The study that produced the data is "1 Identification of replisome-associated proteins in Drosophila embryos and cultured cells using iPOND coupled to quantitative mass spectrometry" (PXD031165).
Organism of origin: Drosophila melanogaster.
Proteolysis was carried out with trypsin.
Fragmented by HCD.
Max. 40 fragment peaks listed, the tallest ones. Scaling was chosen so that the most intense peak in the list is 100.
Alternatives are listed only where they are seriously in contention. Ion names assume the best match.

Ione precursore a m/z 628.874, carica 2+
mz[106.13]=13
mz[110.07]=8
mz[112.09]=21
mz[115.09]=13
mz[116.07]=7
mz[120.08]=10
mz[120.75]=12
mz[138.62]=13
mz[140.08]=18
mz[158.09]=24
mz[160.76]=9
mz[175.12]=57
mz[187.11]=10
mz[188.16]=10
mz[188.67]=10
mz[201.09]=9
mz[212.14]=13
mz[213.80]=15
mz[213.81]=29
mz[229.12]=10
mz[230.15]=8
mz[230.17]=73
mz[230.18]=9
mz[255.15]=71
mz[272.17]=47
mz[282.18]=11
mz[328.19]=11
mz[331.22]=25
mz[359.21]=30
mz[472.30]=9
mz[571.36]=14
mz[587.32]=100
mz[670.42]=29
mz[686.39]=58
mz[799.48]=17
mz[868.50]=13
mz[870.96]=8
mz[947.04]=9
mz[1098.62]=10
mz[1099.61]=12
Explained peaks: 175.12 y(1) +R | 272.17 y(2) +P | 571.36 y(5) +ISV | 670.42 y(6) +V | 359.21 b(1) +[TMT6plex]-E | 472.30 b(2) +I | 587.32 b(3) +D | 686.39 b(4) +V | 799.48 b(5) +I | 158.09 y(1)-NH3 | 255.15 y(2)-NH3 | 868.50 b(6)-H2O | 331.22 a(1) | 187.11 internal-SV | 229.12 internal-ID | 328.19 internal-IDV | 112.09 imm(R-NH3) | 230.17 tag ion
Putative peptide: [TMT6plex]-EIDVISVPR
Estimated confidence: confident
Modified residues: a TMT 6/10/11-plex tag on the N-terminus | Chemical formula: C53[13C]4H98N13[15N]O17 | Explained intensity: 71% | Cleavages seen: 7 of 8 | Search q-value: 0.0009 | Protein: Kinesin-like protein Klp10A (Klp10A, Q960Z0) | Position in protein: 297-305 | Residues whose order the peaks leave open: S6-V7